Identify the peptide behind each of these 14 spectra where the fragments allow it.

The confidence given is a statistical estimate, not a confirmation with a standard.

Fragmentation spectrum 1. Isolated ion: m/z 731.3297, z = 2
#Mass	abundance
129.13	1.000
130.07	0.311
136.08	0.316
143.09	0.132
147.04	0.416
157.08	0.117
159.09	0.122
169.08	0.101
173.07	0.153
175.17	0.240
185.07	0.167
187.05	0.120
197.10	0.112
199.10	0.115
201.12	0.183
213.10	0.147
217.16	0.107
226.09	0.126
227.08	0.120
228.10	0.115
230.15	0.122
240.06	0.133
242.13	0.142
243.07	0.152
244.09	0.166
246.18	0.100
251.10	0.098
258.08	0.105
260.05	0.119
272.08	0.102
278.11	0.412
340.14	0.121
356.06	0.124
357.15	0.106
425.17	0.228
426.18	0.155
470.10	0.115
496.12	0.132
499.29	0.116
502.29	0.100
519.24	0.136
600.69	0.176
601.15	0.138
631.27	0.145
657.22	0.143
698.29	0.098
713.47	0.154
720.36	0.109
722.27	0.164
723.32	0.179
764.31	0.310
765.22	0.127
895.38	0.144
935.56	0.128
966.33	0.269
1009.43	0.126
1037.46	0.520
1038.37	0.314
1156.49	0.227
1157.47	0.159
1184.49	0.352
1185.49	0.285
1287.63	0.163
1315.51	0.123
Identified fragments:
- 129.13: y1-H2O+
- 136.08: immonium Y
- 147.04: y1+
- 173.07: a2+
- 201.12: b2+
- 260.05: y2-H2O+
- 278.11: y2+
- 340.14: b3-NH3+
- 357.15: b3+
- 425.17: y3+
- 496.12: y4+
- 502.29: b4-H2O+
- 519.24: b9++
- 631.27: b5-H2O+
- 698.29: y6+
- 722.27: prec-H2O++
- 764.31: b6+
- 765.22: b6+ 13C
- 895.38: b7+
- 966.33: b8+
- 1009.43: a9+
- 1037.46: b9+
- 1038.37: b9+ 13C
- 1156.49: a10+
- 1184.49: b10+
- 1185.49: b10+ 13C
- 1315.51: b11+
ID: AERYEDMAAFMK, firm
Measured neutral mass: 1460.645 Da

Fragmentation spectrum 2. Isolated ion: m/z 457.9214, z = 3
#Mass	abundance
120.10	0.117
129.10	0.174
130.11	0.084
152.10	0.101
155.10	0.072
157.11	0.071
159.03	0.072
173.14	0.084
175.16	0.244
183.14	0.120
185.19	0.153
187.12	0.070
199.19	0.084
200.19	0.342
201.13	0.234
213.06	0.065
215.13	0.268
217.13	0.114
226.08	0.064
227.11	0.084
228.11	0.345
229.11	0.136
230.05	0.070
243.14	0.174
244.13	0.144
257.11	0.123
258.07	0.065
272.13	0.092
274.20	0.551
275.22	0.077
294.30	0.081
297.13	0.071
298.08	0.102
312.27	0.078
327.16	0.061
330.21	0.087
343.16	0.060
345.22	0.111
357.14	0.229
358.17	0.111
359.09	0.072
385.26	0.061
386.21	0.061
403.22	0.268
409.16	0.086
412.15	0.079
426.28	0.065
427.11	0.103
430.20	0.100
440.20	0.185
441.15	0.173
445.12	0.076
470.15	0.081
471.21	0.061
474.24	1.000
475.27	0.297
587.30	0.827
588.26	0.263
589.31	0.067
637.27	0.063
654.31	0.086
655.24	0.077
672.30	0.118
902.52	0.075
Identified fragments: none
ID: unassigned
Measured neutral mass: 1370.742 Da

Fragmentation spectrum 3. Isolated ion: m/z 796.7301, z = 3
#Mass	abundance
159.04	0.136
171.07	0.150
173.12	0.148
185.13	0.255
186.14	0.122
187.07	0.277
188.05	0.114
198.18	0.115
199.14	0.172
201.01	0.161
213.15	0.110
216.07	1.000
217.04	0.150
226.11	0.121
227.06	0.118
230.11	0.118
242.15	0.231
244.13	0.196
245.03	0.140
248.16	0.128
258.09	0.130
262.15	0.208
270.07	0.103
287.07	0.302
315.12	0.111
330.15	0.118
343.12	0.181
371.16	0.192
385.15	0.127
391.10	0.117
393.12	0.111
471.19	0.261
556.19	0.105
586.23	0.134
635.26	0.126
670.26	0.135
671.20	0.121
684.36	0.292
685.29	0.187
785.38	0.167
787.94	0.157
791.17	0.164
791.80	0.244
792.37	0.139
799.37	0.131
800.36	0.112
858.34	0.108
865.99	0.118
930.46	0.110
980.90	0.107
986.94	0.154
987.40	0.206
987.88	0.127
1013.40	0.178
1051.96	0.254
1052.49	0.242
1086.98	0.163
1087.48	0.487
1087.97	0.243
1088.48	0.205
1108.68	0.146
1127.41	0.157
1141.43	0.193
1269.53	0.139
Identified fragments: none
ID: unassigned
Measured neutral mass: 2387.168 Da

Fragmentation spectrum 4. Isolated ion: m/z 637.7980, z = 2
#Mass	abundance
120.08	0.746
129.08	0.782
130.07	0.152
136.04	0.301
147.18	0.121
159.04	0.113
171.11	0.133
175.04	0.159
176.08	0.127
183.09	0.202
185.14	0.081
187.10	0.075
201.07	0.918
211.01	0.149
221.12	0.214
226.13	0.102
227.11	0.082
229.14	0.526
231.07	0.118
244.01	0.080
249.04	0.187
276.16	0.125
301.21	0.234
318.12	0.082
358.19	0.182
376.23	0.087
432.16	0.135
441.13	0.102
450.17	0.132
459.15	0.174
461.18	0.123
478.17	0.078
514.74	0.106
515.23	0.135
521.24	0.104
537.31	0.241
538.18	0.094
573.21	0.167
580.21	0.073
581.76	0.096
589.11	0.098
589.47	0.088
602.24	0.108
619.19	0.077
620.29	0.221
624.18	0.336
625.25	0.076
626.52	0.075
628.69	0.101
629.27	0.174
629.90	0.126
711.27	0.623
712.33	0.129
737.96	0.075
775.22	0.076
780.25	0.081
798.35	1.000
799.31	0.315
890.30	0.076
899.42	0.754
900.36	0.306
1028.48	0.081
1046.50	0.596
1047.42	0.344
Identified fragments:
- 120.08: immonium F
- 171.11: y1-H2O+
- 201.07: a2+
- 229.14: b2+
- 276.16: y2+
- 358.19: b3-H2O+
- 376.23: b3+
- 450.17: y4+ or y9++
- 459.15: b4-H2O+
- 537.31: y5+
- 538.18: y5+ 13C
- 573.21: y11++
- 624.18: y6+
- 625.25: y6+ 13C
- 628.69: prec-H2O++
- 711.27: y7+
- 712.33: y7+ 13C
- 798.35: y8+
- 799.31: y8+ 13C
- 899.42: y9+
- 900.36: y9+ 13C
- 1028.48: y10-H2O+
- 1046.50: y10+
- 1047.42: y10+ 13C
ID: EVFTSSSSSSSR(me), fair
Measured neutral mass: 1273.581 Da

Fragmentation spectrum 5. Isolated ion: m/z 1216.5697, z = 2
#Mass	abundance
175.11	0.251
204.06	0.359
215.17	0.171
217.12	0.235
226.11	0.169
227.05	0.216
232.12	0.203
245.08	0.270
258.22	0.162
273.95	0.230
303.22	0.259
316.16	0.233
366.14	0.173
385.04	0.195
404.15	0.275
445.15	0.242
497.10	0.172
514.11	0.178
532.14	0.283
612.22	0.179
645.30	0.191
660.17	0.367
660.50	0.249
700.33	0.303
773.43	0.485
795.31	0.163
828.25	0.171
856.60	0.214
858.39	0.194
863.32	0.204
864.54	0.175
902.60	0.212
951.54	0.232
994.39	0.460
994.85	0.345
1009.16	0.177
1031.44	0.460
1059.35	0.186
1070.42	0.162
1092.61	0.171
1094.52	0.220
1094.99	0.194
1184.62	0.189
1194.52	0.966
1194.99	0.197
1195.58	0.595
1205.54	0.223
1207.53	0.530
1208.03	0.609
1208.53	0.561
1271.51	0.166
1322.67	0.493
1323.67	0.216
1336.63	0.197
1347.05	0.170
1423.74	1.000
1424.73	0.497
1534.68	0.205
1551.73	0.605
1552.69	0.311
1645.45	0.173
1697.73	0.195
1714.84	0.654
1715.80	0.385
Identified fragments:
- 175.11: y1+
- 215.17: y2-NH3+
- 217.12: a2+
- 227.05: b2-H2O+
- 232.12: y2+
- 245.08: b2+
- 303.22: y3+
- 316.16: b3+
- 404.15: y4+
- 445.15: b4+
- 514.11: b5-H2O+
- 532.14: b5+ or y5+
- 660.17: y6+
- 700.33: b6-H2O+
- 773.43: y7+
- 858.39: y14++
- 863.32: b7-H2O+
- 902.60: y8+
- 994.39: y16++
- 1031.44: y9+
- 1094.52: y18++
- 1194.52: y10+
- 1208.03: prec-H2O++
- 1208.53: prec-NH3++
- 1322.67: y11+
- 1323.67: y11+ 13C
- 1423.74: y12+
- 1424.73: y12+ 13C
- 1534.68: y13-NH3+
- 1551.73: y13+
- 1552.69: y13+ 13C
- 1697.73: y14-NH3+
- 1714.84: y14+
- 1715.80: y14+ 13C
ID: TE(me)AESWYQTKYEELQQTAGR, good
Measured neutral mass: 2431.125 Da

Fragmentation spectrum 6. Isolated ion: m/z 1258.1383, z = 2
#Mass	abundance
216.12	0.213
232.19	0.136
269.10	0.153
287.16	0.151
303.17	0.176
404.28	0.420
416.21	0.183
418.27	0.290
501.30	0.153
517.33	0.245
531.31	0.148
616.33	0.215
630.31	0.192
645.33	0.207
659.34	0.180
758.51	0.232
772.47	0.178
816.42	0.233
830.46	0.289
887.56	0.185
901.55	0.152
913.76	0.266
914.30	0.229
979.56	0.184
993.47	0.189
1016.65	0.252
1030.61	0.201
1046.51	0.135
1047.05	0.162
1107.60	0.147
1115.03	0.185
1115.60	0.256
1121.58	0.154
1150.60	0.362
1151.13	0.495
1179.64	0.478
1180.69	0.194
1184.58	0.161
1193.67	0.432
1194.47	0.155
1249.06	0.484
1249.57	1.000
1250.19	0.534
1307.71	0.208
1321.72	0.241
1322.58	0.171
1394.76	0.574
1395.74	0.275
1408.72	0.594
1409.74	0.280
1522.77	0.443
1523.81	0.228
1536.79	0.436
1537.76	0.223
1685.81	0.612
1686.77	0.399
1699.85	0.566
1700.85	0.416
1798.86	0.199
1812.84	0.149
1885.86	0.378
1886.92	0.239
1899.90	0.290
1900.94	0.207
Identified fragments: none
ID: unassigned
Measured neutral mass: 2514.262 Da

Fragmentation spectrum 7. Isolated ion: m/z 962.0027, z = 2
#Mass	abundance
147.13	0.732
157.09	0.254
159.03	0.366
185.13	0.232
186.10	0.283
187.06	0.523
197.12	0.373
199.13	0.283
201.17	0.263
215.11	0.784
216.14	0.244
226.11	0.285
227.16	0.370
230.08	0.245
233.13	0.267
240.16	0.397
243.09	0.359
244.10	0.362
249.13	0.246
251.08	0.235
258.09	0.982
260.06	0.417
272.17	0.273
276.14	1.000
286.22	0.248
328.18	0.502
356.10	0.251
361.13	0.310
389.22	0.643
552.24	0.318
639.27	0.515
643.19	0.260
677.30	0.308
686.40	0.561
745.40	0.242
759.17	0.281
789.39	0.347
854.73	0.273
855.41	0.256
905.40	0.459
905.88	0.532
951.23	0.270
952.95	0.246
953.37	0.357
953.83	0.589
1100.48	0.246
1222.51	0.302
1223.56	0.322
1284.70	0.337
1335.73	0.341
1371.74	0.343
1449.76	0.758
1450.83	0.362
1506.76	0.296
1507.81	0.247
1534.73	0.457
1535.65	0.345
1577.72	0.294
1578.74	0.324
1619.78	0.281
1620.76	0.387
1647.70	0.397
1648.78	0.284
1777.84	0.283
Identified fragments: none
ID: unidentified
Measured neutral mass: 1921.991 Da

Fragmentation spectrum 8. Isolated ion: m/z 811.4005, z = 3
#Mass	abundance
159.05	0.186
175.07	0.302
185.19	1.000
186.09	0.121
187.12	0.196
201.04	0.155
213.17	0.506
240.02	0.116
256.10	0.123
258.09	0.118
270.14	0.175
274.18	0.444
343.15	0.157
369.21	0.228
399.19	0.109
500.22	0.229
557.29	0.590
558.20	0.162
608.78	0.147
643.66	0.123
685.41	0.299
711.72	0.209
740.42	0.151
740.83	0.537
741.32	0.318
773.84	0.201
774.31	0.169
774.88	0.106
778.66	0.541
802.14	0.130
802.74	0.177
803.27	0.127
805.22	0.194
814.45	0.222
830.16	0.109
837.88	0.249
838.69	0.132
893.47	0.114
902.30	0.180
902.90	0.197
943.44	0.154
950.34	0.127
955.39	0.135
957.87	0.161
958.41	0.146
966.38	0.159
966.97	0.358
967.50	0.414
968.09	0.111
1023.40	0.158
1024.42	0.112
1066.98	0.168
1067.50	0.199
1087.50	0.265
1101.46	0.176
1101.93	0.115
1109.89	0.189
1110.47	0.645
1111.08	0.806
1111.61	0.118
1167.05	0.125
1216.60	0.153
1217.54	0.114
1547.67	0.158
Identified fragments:
- 175.07: y1+
- 185.19: a2+
- 213.17: b2+
- 256.10: y2-H2O+
- 274.18: y2+
- 343.15: y6++
- 369.21: b4-H2O+
- 500.22: y4+
- 557.29: y5+
- 558.20: y5+ 13C
- 608.78: y11++ or b11++
- 685.41: y6+
- 711.72: y19+++
- 740.42: b7-H2O+
- 740.83: y20+++
- 773.84: y14++
- 778.66: y21+++
- 814.45: y7+
- 837.88: y15++
- 893.47: y16-H2O++
- 902.90: y16++
- 943.44: y8+
- 955.39: b9-H2O+
- 957.87: y17-H2O++ or b18-H2O++
- 966.97: y17++ or b18++
- 1023.40: y18++
- 1067.50: y19++
- 1087.50: y10+ or b10+
- 1101.46: y20-H2O++
- 1110.47: y20++
- 1167.05: y21++
- 1216.60: y11+ or b11+
ID: VLSSIEQ(deam)KSNEEGSEEKGPEVR, tentative / VLSSIEQKSN(deam)EEGSEEKGPEVR, tentative
Measured neutral mass: 2431.180 Da

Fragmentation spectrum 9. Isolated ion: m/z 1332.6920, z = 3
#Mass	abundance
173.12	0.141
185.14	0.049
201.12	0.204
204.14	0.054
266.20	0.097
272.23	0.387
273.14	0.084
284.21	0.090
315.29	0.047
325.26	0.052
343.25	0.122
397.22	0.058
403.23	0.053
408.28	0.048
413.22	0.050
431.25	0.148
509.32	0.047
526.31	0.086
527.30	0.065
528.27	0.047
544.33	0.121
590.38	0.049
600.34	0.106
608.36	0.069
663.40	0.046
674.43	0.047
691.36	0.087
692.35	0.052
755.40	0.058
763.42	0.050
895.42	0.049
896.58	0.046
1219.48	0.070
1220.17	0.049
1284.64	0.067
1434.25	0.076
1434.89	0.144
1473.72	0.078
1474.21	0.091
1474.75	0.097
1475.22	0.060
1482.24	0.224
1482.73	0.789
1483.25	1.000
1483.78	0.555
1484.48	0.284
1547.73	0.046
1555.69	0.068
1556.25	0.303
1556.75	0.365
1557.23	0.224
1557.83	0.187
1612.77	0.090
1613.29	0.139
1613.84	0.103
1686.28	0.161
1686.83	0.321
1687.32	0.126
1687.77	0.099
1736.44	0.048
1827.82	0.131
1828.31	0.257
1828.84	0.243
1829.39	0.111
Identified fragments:
- 173.12: a2+
- 201.12: b2+
- 272.23: b3+
- 315.29: a4+
- 325.26: b4-H2O+
- 343.25: b4+
- 509.32: b6-H2O+
- 600.34: y5+
- 608.36: b7-H2O+
- 755.40: b8-H2O+
- 763.42: y6+
- 1482.73: y27++
- 1556.25: y28++
- 1612.77: y29++
- 1686.28: y30++
- 1686.83: b16+
- 1827.82: y33++
ID: TVAAPSVFIFPPSDEQLKSGTASVVCLLNNFYPREAK, good
Measured neutral mass: 3995.054 Da

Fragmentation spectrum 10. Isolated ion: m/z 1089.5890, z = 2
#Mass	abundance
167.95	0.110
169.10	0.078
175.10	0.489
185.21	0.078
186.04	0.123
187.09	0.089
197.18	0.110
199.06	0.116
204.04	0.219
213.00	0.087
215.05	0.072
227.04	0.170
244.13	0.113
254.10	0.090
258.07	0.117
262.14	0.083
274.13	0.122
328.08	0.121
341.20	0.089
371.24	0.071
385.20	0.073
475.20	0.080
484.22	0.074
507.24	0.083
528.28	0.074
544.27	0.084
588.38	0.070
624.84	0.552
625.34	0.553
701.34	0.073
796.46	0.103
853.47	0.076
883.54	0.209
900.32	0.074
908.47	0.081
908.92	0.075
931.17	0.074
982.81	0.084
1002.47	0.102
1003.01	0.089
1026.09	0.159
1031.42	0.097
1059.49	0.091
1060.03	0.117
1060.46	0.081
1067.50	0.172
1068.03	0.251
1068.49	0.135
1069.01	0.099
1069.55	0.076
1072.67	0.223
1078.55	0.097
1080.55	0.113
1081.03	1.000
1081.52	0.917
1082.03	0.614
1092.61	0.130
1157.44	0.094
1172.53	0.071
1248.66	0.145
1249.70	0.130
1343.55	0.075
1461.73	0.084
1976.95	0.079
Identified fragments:
- 175.10: y1+
- 197.18: b2-H2O+
- 215.05: b2+
- 274.13: y2+
- 328.08: b3-H2O+
- 385.20: y3-NH3+
- 528.28: y4-NH3+
- 588.38: b5+
- 625.34: y10++
- 701.34: b6+
- 853.47: y14++
- 908.47: y7+
- 982.81: y16++
- 1002.47: b17++
- 1081.03: prec-H2O++
- 1081.52: prec-NH3++
- 1092.61: y9+
- 1248.66: y10+
- 1249.70: y10+ 13C
ID: ITMQNLNDRLASYLE(me)KVR, good
Measured neutral mass: 2177.163 Da

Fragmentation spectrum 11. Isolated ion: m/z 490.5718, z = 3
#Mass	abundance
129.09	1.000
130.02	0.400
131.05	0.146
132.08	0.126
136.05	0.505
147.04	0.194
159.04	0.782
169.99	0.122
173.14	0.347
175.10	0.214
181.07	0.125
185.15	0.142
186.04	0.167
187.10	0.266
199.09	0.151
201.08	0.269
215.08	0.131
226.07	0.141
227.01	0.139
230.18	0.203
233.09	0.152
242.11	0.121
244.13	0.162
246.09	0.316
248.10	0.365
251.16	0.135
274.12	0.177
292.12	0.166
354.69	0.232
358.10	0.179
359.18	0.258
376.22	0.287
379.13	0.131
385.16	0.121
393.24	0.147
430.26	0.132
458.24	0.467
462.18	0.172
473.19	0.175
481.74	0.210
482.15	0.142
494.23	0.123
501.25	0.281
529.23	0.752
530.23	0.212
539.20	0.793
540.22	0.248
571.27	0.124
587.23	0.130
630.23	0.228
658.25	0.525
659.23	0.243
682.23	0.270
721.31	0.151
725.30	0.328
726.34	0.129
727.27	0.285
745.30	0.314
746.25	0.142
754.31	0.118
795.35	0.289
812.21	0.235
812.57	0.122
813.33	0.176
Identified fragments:
- 129.09: y1-H2O+
- 136.05: immonium Y
- 147.04: y1+
- 159.04: immonium W
- 226.07: b2-H2O+
- 244.13: b2+
- 248.10: y2+
- 359.18: y3-NH3+
- 376.22: y3+
- 458.24: b4+
- 501.25: a5+
- 529.23: b5+
- 530.23: b5+ 13C
- 539.20: y4+
- 540.22: y4+ 13C
- 658.25: b6+
- 659.23: b6+ 13C
- 725.30: y5+
- 726.34: y5+ 13C
- 727.27: b7-H2O+
- 745.30: b7+
- 746.25: b7+ 13C
ID: SRAE(me)AESWYQTK, good
Measured neutral mass: 1468.694 Da

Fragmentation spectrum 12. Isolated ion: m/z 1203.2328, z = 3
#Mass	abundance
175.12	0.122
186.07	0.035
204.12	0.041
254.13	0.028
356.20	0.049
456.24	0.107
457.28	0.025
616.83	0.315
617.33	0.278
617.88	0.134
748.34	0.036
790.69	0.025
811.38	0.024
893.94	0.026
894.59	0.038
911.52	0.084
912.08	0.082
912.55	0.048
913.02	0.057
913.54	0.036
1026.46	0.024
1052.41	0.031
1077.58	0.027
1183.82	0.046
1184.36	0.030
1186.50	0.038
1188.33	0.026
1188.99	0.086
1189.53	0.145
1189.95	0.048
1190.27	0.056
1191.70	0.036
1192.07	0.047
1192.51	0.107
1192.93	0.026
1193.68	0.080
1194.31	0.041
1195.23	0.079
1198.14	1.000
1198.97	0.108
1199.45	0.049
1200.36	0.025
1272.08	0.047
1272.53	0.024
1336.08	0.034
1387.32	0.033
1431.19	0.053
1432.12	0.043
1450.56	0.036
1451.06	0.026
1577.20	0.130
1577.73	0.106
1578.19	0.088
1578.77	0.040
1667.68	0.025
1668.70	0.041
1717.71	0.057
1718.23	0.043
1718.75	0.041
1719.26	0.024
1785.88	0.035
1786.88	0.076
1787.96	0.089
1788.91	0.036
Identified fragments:
- 175.12: y1+
- 186.07: b2+
- 456.24: b4+
- 457.28: b4+ 13C
- 616.83: y10++
- 748.34: y6+
- 911.52: b26+++
- 1184.36: y32+++
- 1188.99: b23++
- 1577.20: y29++
- 1667.68: y14-NH3+
ID: GQNRPGVQTQGQATGSAWVSSYDRQAESQSQE(me)R, speculative
Measured neutral mass: 3606.677 Da

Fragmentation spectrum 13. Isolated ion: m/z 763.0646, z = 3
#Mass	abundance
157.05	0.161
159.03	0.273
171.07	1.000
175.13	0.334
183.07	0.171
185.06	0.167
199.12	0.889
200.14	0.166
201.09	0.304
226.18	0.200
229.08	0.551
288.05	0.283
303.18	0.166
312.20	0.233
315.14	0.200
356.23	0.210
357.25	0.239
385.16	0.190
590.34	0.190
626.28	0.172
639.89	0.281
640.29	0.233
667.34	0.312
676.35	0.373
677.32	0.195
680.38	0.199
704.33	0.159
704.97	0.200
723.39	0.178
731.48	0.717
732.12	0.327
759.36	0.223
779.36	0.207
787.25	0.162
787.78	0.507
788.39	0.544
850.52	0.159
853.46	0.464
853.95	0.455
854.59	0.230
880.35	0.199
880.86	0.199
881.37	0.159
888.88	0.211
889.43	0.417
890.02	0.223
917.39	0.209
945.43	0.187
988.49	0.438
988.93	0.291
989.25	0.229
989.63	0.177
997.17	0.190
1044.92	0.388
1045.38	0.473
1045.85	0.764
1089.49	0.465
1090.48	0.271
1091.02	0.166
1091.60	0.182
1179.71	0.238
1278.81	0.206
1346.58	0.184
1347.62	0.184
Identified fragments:
- 171.07: a2+
- 175.13: y1+
- 199.12: b2+
- 303.18: y2+
- 312.20: b3+
- 723.39: y12++
- 787.78: y13++
- 880.35: y15++
- 917.39: y7+
- 945.43: y16++
- 988.49: y17++
- 1045.38: y18++
- 1089.49: y9+
- 1090.48: y9+ 13C
- 1346.58: y11+
- 1347.62: y11+ 13C
ID: VVLSESVQVEKGDTE(me)QEIQR, tentative / VVLSESVQVEKGDTEQE(me)IQR, tentative
Measured neutral mass: 2286.172 Da

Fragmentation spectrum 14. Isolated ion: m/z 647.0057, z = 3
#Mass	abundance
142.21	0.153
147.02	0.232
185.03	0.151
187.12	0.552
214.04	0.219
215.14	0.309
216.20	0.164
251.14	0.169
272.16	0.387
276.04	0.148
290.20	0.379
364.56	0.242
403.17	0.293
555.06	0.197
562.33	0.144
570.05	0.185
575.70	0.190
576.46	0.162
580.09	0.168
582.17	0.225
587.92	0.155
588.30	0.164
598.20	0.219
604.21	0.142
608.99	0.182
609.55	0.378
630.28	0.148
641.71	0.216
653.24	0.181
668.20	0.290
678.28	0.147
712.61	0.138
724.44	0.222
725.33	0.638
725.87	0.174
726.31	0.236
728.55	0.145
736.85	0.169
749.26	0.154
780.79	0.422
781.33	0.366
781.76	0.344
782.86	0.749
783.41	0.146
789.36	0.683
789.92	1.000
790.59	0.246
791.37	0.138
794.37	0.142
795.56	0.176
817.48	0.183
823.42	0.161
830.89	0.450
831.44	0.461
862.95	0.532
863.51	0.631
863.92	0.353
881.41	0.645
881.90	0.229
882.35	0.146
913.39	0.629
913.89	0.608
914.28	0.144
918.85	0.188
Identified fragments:
- 147.02: y1+
- 187.12: a2+
- 215.14: b2+
- 290.20: y2+
- 403.17: y3+
- 555.06: y9++
- 604.21: b5+
- 609.55: y15+++
- 653.24: y5+
- 724.44: y6+
- 725.33: y12++
- 789.92: y13++
- 831.44: b7+
- 862.95: y14++
- 913.39: y15++
ID: ITM(ox)QNLNDRLASYLE(me)K, good
Measured neutral mass: 1937.995 Da

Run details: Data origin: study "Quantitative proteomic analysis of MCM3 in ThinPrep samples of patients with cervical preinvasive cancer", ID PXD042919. The sample is from Homo sapiens. For digestion, trypsin was used. Fragments were measured at unit resolution, so match them within 0.5 m/z.